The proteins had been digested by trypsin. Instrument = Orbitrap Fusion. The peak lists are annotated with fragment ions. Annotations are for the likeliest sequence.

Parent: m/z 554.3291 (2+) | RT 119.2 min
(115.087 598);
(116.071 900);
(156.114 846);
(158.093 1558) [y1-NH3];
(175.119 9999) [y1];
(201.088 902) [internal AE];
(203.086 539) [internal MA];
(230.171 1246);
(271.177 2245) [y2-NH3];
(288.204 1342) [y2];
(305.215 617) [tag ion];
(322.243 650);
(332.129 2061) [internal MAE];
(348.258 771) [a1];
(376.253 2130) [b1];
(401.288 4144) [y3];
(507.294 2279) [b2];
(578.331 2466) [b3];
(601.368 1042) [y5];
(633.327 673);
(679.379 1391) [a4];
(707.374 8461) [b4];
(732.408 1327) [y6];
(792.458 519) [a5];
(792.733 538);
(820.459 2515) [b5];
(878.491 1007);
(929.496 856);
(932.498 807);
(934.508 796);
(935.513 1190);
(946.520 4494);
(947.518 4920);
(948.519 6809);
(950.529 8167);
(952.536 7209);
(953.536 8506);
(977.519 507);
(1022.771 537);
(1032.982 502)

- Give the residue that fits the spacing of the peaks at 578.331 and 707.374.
  The observed gap, 129.043, agrees with the residue mass of glutamate (E), 129.043.

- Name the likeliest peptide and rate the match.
  [TMTpro]-AMAEILR
Confidence in the match: very strong

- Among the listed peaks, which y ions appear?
  y1, y2, y3, y5 and y6.

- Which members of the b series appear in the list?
  b1, b2, b3, b4 and b5.